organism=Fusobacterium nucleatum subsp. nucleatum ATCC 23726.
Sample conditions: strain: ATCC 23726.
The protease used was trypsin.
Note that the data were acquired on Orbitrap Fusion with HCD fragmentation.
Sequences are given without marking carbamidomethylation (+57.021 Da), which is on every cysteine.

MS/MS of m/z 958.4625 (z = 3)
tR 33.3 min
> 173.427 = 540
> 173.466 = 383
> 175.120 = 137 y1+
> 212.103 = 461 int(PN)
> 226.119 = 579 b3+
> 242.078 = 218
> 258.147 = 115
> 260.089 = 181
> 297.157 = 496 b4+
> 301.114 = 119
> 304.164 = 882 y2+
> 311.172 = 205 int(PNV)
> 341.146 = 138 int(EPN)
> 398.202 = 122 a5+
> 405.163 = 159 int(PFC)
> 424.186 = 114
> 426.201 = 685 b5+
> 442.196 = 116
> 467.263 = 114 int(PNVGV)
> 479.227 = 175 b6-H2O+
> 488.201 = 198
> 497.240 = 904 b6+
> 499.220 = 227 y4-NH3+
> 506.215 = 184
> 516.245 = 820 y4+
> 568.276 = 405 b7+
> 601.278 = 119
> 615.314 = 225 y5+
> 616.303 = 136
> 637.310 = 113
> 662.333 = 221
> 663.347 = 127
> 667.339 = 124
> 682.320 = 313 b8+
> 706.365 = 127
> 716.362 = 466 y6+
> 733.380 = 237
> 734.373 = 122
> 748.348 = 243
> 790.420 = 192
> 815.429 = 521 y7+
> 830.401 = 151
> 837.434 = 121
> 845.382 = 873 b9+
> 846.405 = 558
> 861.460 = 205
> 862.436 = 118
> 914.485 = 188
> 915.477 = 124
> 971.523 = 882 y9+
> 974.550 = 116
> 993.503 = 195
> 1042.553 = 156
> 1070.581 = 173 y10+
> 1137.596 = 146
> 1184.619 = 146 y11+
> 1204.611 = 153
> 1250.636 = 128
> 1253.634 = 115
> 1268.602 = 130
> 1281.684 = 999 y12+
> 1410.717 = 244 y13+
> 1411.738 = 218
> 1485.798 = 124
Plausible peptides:
- [+26.0157]-AGAAEAANYPFCTIEPNVGVVTVPDER, probability 90%
Modified residues: an acetaldehyde adduct on the N-terminus
Monoisotopic mass: 2872.3702 Da
Mass error: -1.6 ppm
Protein match: Ribosome-binding ATPase YchF (ychF, D5RB30)
Protein's organism: Fusobacterium nucleatum
Observed mass: 2872.366 Da